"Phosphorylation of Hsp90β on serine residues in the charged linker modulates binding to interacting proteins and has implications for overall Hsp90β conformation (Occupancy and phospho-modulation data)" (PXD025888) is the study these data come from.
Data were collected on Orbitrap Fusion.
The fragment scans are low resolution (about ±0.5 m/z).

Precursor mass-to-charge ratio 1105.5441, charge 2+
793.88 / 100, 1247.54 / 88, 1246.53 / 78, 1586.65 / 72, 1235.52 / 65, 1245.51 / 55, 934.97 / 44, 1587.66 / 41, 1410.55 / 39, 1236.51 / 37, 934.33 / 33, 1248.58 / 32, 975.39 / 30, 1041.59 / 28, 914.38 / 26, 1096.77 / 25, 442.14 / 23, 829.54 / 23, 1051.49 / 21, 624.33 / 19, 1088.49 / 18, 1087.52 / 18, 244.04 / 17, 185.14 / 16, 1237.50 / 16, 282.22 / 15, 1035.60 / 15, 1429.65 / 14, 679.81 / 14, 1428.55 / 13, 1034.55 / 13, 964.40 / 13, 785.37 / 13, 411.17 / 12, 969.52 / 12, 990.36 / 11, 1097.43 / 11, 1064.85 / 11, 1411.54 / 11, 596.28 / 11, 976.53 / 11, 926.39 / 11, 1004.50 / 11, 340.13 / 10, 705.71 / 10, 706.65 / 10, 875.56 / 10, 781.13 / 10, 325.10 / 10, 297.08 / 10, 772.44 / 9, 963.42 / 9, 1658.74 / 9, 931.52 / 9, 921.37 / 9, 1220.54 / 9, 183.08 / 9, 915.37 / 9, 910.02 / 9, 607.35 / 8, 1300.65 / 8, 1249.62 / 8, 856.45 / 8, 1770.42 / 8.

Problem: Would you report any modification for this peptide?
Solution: Yes, list a heavy SILAC label on R21.

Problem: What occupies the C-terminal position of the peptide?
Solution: Arginine (R)

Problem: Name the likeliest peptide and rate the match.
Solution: EGGVPLAPNQPVHGTQADQER(+10.01) - confident, 99%

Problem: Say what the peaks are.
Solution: 185.14: y1 | 244.04: b3 | 297.08: y2-NH3 | 325.10: b4-H2O | 442.14: y3 | 596.28: a7 | 624.33: b7 | 793.88: y14^2+ | 829.54: y15^2+ | 914.38: y8 | 915.37: y8 isotope | 934.97: y17^2+ | 963.42: b10 | 1051.49: y9 | 1096.77: p-H2O^2+ | 1247.54: y11 | 1248.58: y11 isotope | 1586.65: y14 | 1587.66: y14 isotope

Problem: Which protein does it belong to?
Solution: Autophagy-related protein 13 (ATG13, O75143), residues 307 to 327.

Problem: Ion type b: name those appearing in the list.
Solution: b3, b7 and b10.

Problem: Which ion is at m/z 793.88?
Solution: It is y14^2+ at m/z 793.88: the last 14 residues (PNQPVHGTQADQER), charge 2+.